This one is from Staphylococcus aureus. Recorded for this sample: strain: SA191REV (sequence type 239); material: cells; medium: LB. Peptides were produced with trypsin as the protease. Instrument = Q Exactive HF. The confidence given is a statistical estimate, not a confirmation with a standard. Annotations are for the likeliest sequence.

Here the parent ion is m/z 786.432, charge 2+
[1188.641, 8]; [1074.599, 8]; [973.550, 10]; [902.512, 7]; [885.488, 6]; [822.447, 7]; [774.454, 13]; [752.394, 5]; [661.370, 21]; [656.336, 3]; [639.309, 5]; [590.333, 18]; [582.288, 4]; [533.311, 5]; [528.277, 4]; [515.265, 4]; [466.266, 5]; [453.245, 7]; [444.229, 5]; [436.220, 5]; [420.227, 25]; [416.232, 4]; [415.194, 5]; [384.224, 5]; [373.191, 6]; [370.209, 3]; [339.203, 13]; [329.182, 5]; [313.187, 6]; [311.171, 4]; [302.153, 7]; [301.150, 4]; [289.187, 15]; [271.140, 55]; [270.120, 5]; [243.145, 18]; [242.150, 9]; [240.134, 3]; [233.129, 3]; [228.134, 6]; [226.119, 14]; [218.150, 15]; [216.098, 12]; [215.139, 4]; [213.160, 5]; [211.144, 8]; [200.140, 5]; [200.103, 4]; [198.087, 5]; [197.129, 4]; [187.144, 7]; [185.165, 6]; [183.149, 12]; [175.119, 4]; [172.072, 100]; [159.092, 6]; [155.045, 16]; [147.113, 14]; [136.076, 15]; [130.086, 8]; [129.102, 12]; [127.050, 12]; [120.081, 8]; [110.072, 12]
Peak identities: {"129.102": "y1-H2O", "130.086": "y1-NH3", "147.113": "y1", "155.045": "b2-NH3", "172.072": "b2", "185.165": "VL-CO internal", "198.087": "NT-H2O internal", "200.103": "AQ internal", "200.140": "y2-H2O", "213.160": "VL internal", "216.098": "NT internal", "218.150": "y2", "228.134": "LN internal", "242.150": "QI internal", "243.145": "a3", "271.140": "b3", "289.187": "y3", "301.150": "TAQ internal", "302.153": "GIM internal", "311.171": "LNT-H2O internal", "313.187": "AQI internal", "329.182": "LNT internal", "370.209": "QIAG internal", "373.191": "AGIM internal", "384.224": "b4", "415.194": "NTAQ internal", "420.227": "y4", "533.311": "y5", "582.288": "b6-NH3", "590.333": "y6", "661.370": "y7", "774.454": "y8", "885.488": "y9-NH3", "902.512": "y9", "973.550": "y10", "1074.599": "y11", "1188.641": "y12"}
Top candidate: GNVLNTAQIAGIMAAK, 0.99
Modifications: none; Formula: C67H118N20O21S; Monoisotopic mass: 1570.8501 Da; Intensity explained: 72%; Source protein: Cyclic pyranopterin monophosphate synthase (moaC, P65394); Measured neutral mass: 1570.849 Da; Order not fixed by the main ion series: G1-N2